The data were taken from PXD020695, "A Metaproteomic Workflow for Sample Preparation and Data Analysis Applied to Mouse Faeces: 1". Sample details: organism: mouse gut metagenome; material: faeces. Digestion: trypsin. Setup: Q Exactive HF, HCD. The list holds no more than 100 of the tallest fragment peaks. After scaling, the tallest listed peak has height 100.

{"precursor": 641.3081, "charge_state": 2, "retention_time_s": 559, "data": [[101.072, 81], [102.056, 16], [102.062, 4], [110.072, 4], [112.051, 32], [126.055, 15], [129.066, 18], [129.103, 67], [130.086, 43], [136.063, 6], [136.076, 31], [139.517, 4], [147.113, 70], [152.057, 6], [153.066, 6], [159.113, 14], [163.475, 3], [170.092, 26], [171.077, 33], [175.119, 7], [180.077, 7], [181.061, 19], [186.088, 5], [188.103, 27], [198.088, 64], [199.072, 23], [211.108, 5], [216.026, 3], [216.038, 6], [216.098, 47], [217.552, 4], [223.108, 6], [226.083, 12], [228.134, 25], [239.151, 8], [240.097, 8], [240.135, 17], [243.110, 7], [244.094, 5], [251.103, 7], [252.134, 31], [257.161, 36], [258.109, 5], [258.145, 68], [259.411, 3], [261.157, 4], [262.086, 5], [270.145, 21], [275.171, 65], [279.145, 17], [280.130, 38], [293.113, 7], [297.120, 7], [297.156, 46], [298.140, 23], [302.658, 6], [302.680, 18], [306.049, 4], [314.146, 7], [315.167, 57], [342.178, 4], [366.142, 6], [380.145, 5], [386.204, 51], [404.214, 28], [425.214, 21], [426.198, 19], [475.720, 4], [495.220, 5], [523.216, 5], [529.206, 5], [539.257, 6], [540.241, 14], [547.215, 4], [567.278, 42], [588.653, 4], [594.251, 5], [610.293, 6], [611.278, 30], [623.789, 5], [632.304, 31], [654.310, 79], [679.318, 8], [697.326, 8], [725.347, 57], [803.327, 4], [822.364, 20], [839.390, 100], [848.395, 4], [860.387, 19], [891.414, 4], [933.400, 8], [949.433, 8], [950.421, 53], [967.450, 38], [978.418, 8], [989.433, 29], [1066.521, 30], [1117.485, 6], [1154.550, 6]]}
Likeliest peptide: QSVQNASYEQK - confident
Mods: none | Chemical formula: C53H84N16O21 | Theoretical neutral mass: 1280.5997 Da | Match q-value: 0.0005 | Observed mass: 1280.602 Da | Order not fixed by the main ion series: Q1-S2
Peaks accounted for: a(1) 101.072, immonium E 102.056, y(1)-H2O 129.103, y(1)-NH3 130.086, immonium Y 136.076, y(1) 147.113, internal NA 186.088, a(2) 188.103, b(2)-H2O 198.088, b(2)-NH3 199.072, b(2) 216.098, internal SY-CO 223.108, internal VQ 228.134, internal EQ-H2O 240.097, internal QN 243.110, internal SY 251.103, y(2)-H2O 257.161, internal EQ 258.109, y(2)-NH3 258.145, y(2) 275.171, internal YE 293.113, b(3)-H2O 297.156, b(3)-NH3 298.140, internal QNA 314.146, b(3) 315.167, internal VQN 342.178, internal SYE 380.145, y(3)-H2O 386.204, y(3) 404.214, b(4)-H2O 425.214, b(4)-NH3 426.198, b(5)-H2O 539.257, b(5)-NH3 540.241, y(4) 567.278, b(6)-H2O 610.293, b(6)-NH3 611.278, precursor-H2O²⁺ 632.304, y(5) 654.310, b(7)-H2O 697.326, y(6) 725.347, y(7)-NH3 822.364, y(7) 839.390, b(8)-H2O 860.387, y(8)-H2O 949.433, y(8)-NH3 950.421, y(8) 967.450, b(9)-H2O 989.433, y(9) 1066.521, b(10)-H2O 1117.485